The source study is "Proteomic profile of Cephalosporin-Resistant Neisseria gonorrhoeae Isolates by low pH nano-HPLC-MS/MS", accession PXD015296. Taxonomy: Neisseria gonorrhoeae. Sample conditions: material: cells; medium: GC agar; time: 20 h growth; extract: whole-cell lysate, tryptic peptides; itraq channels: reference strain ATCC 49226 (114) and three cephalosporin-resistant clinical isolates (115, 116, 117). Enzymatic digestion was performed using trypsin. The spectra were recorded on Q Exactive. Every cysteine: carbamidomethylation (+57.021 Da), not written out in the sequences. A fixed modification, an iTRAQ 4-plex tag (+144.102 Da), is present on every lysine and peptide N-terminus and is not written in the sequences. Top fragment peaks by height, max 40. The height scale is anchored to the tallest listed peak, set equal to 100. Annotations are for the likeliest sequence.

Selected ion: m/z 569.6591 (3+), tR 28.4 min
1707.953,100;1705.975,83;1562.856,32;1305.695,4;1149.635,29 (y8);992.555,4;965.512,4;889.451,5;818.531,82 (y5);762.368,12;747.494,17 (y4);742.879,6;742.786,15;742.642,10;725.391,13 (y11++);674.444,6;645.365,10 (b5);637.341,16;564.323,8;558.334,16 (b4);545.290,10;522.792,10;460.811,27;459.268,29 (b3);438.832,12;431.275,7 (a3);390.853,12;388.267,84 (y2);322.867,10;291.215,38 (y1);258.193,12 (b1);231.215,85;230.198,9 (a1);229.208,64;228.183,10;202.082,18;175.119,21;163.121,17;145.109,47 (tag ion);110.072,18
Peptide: ISNVSEDASKPK
Posterior probability: 99%
Monoisotopic mass: 1705.9576 Da
Precursor mass error: -1.2 ppm
Intensity explained: 39%
Cleavages seen: 8 of 11
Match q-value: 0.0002
Residues the ladder does not order: S2-N3, E6-D7, S9-K10